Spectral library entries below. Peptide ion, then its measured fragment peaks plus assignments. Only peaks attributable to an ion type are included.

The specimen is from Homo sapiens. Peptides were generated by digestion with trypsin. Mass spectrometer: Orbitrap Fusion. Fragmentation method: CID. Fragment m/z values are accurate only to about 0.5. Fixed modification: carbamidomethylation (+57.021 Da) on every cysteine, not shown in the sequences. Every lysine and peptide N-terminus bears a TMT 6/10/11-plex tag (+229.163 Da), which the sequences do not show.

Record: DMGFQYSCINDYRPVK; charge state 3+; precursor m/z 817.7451
moz 345.3 | y 13 | label b1
moz 376.2 | y 29 | label y1
moz 446.4 | y 100 | label y5^2
moz 572.5 | y 73 | label y3
moz 617.3 | y 25 | label y8^2
moz 740.9 | y 12 | label y10^2
moz 781.0 | y 16 | label b11^2
moz 791.4 | y 18 | label b5-NH3
moz 808.2 | y 52 | label b5
moz 809.2 | y 16 | label b5 iso1
moz 940.6 | y 27 | label b13^2
moz 988.4 | y 20 | label y14^2 or y6-H2O
moz 1560.7 | y 47 | label b11
moz 1561.7 | y 20 | label b11 iso1
P(correct): 99%

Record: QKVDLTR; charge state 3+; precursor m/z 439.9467
moz 158.1 | y 3 | label y1-NH3
moz 175.2 | y 8 | label y1
moz 389.3 | y 28 | label y3
moz 390.4 | y 6 | label y3 iso1
moz 408.0 | y 6 | label b3^2
moz 434.3 | y 17 | label parent-H2O^3
moz 465.5 | y 100 | label b4^2
moz 480.9 | y 6 | label y6^2
moz 522.0 | y 17 | label b5^2
moz 572.6 | y 38 | label b6^2
P(correct): 99%

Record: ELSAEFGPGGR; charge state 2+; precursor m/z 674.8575
moz 331.2 | y 14 | label a1
moz 359.3 | y 34 | label b1
moz 369.2 | y 12 | label y4-NH3
moz 443.3 | y 10 | label y5
moz 444.4 | y 10 | label a2
moz 472.2 | y 17 | label b2
moz 559.3 | y 20 | label b3
moz 590.3 | y 77 | label y6
moz 591.4 | y 12 | label y6 iso1
moz 630.4 | y 23 | label b4
moz 666.1 | y 100 | label parent-H2O^2
moz 741.5 | y 11 | label b5-H2O
moz 759.3 | y 85 | label b5
moz 760.4 | y 10 | label b5 iso1
moz 790.2 | y 14 | label y8
moz 877.2 | y 43 | label y9
moz 906.3 | y 22 | label b6
moz 963.5 | y 44 | label b7
moz 990.5 | y 52 | label y10
P(correct): 99%